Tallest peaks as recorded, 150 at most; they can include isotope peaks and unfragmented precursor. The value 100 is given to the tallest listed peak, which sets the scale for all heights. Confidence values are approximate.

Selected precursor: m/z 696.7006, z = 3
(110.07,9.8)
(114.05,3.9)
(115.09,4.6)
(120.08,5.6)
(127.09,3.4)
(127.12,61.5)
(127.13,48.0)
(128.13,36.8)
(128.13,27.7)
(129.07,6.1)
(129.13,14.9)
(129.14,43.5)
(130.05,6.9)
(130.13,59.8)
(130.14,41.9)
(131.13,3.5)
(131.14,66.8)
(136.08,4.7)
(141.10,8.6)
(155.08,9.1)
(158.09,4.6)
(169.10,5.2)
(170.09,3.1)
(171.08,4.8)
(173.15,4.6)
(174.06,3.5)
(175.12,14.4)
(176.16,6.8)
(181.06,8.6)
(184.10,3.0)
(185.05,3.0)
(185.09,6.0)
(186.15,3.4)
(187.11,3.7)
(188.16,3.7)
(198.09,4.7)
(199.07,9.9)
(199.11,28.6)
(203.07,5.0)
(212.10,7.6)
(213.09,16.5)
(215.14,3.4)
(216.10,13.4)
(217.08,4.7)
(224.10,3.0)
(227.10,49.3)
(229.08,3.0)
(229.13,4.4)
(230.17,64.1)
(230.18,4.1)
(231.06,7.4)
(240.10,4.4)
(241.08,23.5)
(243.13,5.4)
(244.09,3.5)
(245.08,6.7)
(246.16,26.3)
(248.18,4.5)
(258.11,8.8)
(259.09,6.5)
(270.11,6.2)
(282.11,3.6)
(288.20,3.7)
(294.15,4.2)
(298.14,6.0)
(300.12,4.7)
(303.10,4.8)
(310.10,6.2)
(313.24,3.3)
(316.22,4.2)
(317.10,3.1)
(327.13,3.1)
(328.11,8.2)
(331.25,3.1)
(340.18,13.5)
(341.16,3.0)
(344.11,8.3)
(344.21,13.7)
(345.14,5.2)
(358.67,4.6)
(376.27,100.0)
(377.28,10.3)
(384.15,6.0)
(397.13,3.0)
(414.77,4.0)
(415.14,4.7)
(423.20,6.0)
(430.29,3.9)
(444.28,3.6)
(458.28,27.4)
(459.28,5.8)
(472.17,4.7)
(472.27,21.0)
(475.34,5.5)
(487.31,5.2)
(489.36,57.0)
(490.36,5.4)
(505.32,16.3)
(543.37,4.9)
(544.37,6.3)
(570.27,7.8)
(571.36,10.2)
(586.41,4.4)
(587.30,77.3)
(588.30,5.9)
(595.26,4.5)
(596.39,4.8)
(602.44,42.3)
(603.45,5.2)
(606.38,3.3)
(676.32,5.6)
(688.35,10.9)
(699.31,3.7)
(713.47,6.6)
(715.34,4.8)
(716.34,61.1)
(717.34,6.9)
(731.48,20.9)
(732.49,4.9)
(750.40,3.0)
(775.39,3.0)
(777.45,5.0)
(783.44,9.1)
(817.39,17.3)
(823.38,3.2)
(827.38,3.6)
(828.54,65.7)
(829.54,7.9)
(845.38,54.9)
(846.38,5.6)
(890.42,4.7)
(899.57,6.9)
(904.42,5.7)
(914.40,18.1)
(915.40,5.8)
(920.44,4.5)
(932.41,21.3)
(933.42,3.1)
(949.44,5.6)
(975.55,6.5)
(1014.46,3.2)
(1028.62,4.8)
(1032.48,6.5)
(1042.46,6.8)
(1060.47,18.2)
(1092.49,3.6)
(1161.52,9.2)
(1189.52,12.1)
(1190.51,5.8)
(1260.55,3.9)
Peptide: (+229.16)-NQDEESQEAPELLK(+229.16)
Chance of being right: 0.99
Modified residues: a TMT 6/10/11-plex tag on the N-terminus and a TMT 6/10/11-plex tag on K14
Elemental formula: C83[13C]8H148N20[15N]2O33
Calculated mass: 2087.0788 Da
Mass error: +0.5 ppm
Bonds covered: 13 of 13
Source protein: ATP-binding cassette sub-family F member 1 (ABCF1, Q8NE71)
Observed mass: 2087.080 Da
Peaks accounted for: reporter = 127.12, reporter = 127.13, reporter = 128.13, reporter = 128.13, reporter = 129.13, reporter = 129.14, reporter = 130.13, reporter = 130.14, reporter = 131.13, reporter = 131.14, int. AP-CO = 141.10, int. AP = 169.10, int. SQ-H2O = 198.09, int. ES-H2O = 199.07, int. PE-CO = 199.11, int. EL-CO = 215.14, int. SQ = 216.10, int. ES = 217.08, int. PE = 227.10, intact tag = 230.17, int. QE-H2O = 240.10, int. EE-H2O = 241.08, int. EL = 243.13, int. QD = 244.09, int. DE = 245.08, int. QE = 258.11, int. EE = 259.09, int. EAP = 298.14, a1 = 316.22, int. ESQ-H2O = 327.13, int. PEL = 340.18, b1 = 344.21, int. ESQ = 345.14, y1 = 376.27, y1 isotope = 377.28, y5++ = 414.77, a2 = 444.28, b2 = 472.27, y2 = 489.36, y2 isotope = 490.36, b3-NH3 = 570.27, b3 = 587.30, b3 isotope = 588.30, y3 = 602.44, y3 isotope = 603.45, a4 = 688.35, b4-NH3 = 699.31, y4-H2O = 713.47, b4 = 716.34, b4 isotope = 717.34, y4 = 731.48, y4 isotope = 732.49, a5 = 817.39, b5-H2O = 827.38, y5 = 828.54, y5 isotope = 829.54, b5 = 845.38, b5 isotope = 846.38, y6 = 899.57, a6 = 904.42, b6-H2O = 914.40, b6-H2O isotope = 915.40, b6 = 932.41, b6 isotope = 933.42, y7 = 1028.62, a7 = 1032.48, b7-H2O = 1042.46, b7 = 1060.47, a8 = 1161.52, b8 = 1189.52, b9 = 1260.55

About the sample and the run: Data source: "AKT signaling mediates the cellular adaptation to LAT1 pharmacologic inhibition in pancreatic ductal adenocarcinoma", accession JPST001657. The sample was taken from Homo sapiens. The sample was digested using trypsin. Spectra from Q Exactive.